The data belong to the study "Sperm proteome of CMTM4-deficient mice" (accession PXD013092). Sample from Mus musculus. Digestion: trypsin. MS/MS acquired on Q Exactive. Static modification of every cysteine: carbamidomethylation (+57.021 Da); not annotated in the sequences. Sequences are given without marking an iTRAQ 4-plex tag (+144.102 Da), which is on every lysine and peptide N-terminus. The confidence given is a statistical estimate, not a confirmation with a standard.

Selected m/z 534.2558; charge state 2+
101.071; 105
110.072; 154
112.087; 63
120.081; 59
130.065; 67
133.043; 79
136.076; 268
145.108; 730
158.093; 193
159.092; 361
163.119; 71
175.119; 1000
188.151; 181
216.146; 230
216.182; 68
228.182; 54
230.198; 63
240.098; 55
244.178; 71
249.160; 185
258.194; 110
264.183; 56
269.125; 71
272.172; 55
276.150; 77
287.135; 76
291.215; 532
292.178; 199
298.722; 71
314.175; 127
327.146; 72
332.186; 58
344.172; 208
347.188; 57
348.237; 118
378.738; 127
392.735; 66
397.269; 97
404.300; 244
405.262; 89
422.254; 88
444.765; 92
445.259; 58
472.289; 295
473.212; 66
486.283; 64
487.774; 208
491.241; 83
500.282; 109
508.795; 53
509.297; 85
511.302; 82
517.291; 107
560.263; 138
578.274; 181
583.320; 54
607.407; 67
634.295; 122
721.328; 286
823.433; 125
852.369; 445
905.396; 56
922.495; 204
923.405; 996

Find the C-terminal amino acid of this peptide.
It is arginine (R).

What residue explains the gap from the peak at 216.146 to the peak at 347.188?
Taking the difference yields 131.042, in agreement with methionine (M), residue mass 131.040.

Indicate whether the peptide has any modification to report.
No, there is none to report.

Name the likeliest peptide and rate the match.
1. AMSGSWER (almost certain)

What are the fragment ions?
{"imm. R-NH3": 112.09, "intact tag": 145.11, "y1-NH3": 158.09, "imm. W": 159.09, "y1": 175.12, "a1": 188.15, "b1": 216.15, "y2-NH3": 287.14, "b2": 347.19, "y3-NH3": 473.21, "b4": 491.24, "b5-H2O": 560.26, "b5": 578.27, "y5": 634.30, "y6": 721.33, "y7": 852.37}